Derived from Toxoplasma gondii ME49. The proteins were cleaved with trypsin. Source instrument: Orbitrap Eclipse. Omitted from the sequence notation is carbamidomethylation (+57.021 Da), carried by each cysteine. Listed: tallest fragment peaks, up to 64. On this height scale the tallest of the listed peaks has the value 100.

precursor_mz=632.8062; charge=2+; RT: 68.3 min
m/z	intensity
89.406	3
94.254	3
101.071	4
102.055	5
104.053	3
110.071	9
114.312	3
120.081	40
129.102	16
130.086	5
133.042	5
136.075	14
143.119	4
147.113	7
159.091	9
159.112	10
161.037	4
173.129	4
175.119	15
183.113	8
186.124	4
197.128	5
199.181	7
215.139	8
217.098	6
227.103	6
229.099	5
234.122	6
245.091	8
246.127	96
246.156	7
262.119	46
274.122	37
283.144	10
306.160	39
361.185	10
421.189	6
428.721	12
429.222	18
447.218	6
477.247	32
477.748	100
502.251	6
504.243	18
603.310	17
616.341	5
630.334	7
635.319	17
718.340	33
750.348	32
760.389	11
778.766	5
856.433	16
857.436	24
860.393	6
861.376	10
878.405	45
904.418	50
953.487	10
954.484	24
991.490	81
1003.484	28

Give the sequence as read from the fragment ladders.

The neutral mass of the precursor (m/z 632.8062, 2+) is 1263.598 Da.

The y-ion series, read from the C-terminus, with a start of 19.018 (water plus a proton):
y1 175.119: +156.101 = R
y2 306.160: +131.041 = M
y3 421.189: +115.029 = D
y5 635.319: +214.130 = possibly L/I + T
y6 750.348: +115.029 = D
y7 878.405: +128.057 = Q
y8 991.490: +113.085 = L/I
Step from the last y ion to MH+: 273.12 = possibly C(+57.02) + L/I, or S + W

Partial sequence: <gap 273.12>LQD<gap 214.130>DMR. I and L are not distinguished.

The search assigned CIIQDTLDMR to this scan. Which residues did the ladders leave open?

273.12 Da is C[Carbamidomethyl]I, whose residues add up to 273.115.
214.130 Da is TL, whose residues add up to 214.132.
Calculated mass 1263.595 Da; observed 1263.598 Da.

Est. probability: 0.99
Fragment ions: 101.07: Q immonium; 104.05: M immonium; 133.04: a1; 175.12: y1; 246.13: a2; 274.12: b2; 306.16: y2; 421.19: y3; 635.32: y5; 750.35: y6; 860.39: y7-18; 861.38: y7-17; 878.41: y7; 991.49: y8